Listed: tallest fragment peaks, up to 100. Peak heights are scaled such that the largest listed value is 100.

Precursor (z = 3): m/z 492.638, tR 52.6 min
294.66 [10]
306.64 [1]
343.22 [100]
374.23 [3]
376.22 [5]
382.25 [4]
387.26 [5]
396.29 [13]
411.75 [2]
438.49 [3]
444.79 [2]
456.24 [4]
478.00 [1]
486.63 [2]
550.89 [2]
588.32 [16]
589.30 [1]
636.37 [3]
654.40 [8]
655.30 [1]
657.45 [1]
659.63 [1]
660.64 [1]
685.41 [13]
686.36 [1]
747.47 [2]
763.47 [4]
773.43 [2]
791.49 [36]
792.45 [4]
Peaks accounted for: 376.22 -> y1 +K[TMT6plex], 588.32 -> y3 +PD, 294.66 -> y3^2, 685.41 -> y4 +P, 411.75 -> y5^2 +H, 456.24 -> b2 +[TMT6plex]-LI, 654.40 -> b4 +PT, 791.49 -> b5 +H, 396.29 -> b5^2, 444.79 -> b6^2 +P, 636.37 -> b4-18, 773.43 -> b5-18, 387.26 -> b5-18^2, 343.22 -> b1 or y4^2, 486.63 -> parent-18^3, 589.30 -> y3+i, 655.30 -> b4+i, 686.36 -> y4+i, 792.45 -> b5+i
Shortlist:
* [TMT6plex]-LIPTHPPDK[TMT6plex]	very strong, 99%
Modified residues: a TMT 6/10/11-plex tag on the N-terminus and a TMT 6/10/11-plex tag on K9
Chemical formula: C63[13C]8H116N14[15N]2O17
Monoisotopic mass: 1474.8913 Da
Bond coverage: 5 of 8
Precursor neutral mass: 1474.892 Da

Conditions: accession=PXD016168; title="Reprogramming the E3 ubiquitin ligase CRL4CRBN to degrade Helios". The specimen is from Homo sapiens. Recorded for this sample: run type: fraction series; strain: Jurkat; material: cells; health: T-cell acute lymphoblastic leukemia cell line; time: 4 hours; tmt channels: vehicle (DMSO) x3, ALV1 1 µM, ALV2 1 µM; fraction: 4. Proteolysis: trypsin. MS2 spectra: CID, acquired on Orbitrap Fusion Lumos. Fragment m/z values are accurate only to about 0.5.